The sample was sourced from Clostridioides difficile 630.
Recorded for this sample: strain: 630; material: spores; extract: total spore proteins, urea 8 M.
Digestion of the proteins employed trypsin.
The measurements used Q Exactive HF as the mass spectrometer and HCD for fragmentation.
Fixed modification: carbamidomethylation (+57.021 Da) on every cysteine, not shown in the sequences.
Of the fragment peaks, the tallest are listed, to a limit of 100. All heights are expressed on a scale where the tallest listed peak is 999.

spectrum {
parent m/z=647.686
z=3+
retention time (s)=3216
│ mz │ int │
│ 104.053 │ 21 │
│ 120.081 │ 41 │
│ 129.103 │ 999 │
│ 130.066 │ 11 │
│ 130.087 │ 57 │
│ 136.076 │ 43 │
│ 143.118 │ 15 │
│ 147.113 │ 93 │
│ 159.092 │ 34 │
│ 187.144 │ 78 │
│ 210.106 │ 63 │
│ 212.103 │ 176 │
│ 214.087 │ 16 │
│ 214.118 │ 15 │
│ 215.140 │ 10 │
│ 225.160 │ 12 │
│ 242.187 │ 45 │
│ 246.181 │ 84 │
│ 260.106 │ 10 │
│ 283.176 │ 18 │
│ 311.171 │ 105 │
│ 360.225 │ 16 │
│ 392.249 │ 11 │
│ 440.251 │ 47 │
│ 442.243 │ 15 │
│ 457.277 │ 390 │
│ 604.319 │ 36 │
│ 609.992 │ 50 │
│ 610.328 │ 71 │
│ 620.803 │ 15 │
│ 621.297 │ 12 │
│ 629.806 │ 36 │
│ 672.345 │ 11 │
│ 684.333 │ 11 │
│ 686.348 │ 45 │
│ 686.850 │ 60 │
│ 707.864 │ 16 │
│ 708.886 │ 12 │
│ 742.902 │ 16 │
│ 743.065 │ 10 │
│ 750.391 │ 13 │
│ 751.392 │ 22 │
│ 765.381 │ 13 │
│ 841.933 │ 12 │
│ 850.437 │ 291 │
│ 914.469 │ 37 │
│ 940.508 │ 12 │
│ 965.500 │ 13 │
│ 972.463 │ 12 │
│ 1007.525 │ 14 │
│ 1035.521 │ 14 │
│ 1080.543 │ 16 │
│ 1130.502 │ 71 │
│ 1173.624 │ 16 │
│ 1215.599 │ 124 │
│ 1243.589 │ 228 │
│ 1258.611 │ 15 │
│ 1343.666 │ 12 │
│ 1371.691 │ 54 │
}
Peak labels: y1 147.11, y2 246.18, y3 360.23, y4 457.28, y11 1258.61, y12++ 707.86, y13++ 765.38, y15++ 850.44, y16+++ 609.99, b2 242.19, b8 940.51, b12 1371.69, b12++ 686.35, y1-H2O 129.10, y1-NH3 130.09, y4-NH3 440.25, y11-H2O++ 620.80, y11-NH3++ 621.30, y15-NH3++ 841.93, b2-NH3 225.16, PNV internal 311.17, GIDR internal 442.24, y16+++ iso1 610.33, b12++ iso1 686.85
Sequences that fit: {"IKGIDRPCLCSAIPNVK": "99%"}
Mods: only the fixed ones
Theoretical neutral mass: 1940.0336 Da
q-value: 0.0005
Protein: Phosphate acyltransferase (plsX, Q18B41)
Residues: 117-133
Protein's organism: Clostridioides difficile
Measured neutral mass: 1940.036 Da